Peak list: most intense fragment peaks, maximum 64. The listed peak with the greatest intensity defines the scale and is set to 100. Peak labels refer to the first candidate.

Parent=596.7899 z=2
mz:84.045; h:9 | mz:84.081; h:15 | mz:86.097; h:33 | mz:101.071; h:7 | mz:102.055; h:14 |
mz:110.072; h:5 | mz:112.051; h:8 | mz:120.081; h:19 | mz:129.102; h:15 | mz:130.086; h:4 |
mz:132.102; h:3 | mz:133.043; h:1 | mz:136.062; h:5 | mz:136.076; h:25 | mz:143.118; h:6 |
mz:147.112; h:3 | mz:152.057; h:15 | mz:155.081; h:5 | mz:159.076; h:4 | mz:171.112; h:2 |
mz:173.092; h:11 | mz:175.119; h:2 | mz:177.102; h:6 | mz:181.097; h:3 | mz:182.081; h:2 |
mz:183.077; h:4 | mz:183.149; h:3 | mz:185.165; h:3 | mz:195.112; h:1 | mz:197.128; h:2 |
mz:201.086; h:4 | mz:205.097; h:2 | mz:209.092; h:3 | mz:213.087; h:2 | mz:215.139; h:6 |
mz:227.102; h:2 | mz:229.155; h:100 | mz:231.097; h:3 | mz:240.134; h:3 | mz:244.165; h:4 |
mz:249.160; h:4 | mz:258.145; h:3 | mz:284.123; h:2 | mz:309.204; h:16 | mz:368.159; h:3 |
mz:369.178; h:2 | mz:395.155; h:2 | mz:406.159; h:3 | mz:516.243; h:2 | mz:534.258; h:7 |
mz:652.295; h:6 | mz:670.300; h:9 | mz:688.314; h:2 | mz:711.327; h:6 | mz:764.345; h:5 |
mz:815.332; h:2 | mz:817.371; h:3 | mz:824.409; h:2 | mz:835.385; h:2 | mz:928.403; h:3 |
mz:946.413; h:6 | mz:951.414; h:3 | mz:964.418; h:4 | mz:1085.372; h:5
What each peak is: 84.045 = imm E-H2O, 84.081 = imm K-NH3, 86.097 = imm L/I, 102.055 = a1, 120.081 = imm F, 132.102 = y1, 173.092 = a2, 183.077 = b2-H2O, 201.086 = b2, 209.092 = int EP-H2O, 213.087 = int TE-H2O, 227.102 = int EP, 229.155 = y2, 231.097 = int TE, 240.134 = int EK-H2O, 258.145 = int EK, 284.123 = b3-H2O, 406.159 = int EFE, 534.258 = int EKEF, 670.300 = b6-H2O, 688.314 = b6, 817.371 = b7-H2O, 835.385 = b7, 946.413 = b8-H2O, 964.418 = b8
Best candidate: EATEKEFEPL
Estimated confidence: confident
Alternatives: -
PTMs: none | Formula: C53H81N11O20 | Calculated monoisotopic mass: 1191.5659 Da | Mass error: -0.6 ppm | Matched intensity: 58% | Protein match: Endoplasmin (Hsp90b1, P08113) | Location: 609-618 | Precursor neutral mass: 1191.565 Da | Termini: one end was not made by the enzyme | Residues the ladder does not order: E1-A2, T3-E6

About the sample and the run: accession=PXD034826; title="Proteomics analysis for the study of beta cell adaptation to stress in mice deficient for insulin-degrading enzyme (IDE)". Source species: Mus musculus. Recorded for this sample: strain: NOD; material: pancreatic islets. The proteins were cleaved with trypsin. Acquired on timsTOF. Fragment peaks have been charge-reduced to 1+ wherever their charge could be determined.